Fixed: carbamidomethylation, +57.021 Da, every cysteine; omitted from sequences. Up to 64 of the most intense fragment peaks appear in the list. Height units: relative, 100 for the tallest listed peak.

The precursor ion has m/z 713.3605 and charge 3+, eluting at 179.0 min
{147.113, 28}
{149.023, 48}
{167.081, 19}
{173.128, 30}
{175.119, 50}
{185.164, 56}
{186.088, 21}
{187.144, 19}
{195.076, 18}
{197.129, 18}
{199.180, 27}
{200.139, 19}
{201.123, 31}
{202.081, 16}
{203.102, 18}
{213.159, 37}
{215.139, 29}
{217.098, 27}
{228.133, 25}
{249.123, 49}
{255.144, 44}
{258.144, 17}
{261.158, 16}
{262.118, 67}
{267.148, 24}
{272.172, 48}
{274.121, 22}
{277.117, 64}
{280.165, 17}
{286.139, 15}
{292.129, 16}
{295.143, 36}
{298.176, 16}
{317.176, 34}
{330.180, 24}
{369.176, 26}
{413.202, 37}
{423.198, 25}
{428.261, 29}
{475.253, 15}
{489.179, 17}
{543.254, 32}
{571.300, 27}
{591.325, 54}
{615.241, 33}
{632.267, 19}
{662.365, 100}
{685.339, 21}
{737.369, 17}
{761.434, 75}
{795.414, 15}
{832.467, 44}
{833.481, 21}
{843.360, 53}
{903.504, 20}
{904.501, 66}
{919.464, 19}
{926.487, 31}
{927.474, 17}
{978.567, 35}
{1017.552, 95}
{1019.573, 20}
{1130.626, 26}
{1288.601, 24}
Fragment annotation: y_6+ 662.365; y_10+ 1017.552; y_7+ 761.434; y_5+ 591.325; b_7-H2O+ 843.360; y_1+ 175.119; y_2+ 272.172; y_2-NH3+ 255.144; y_8+ 832.467; b_5-NH3+ 615.241; y_4+ 428.261; y_11+ 1130.626; b_11-H2O+ 1288.601; y_9+ 903.504; b_5+ 632.267; internal AYG 292.129
Possible sequences: {"QM[Oxidation]ENIQTFLNAAVAYGVPR": "99%"}
Elemental formula: C94H148N26O29S
Theoretical neutral mass: 2137.0626 Da
Intensity explained: 35%
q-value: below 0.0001
Protein: Calponin (G4LUS0)
Residues: 95-113
Taxon: Schistosoma mansoni
Observed mass: 2137.060 Da
Residues the ladder does not order: Q1-I5, Q6-F8, G16-V17

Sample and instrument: Origin (species): Schistosoma mansoni. The sample: material: male posterior third (back end); time: adult, 45 days after mouse infection; sex: male. Proteins were subjected to digestion with trypsin.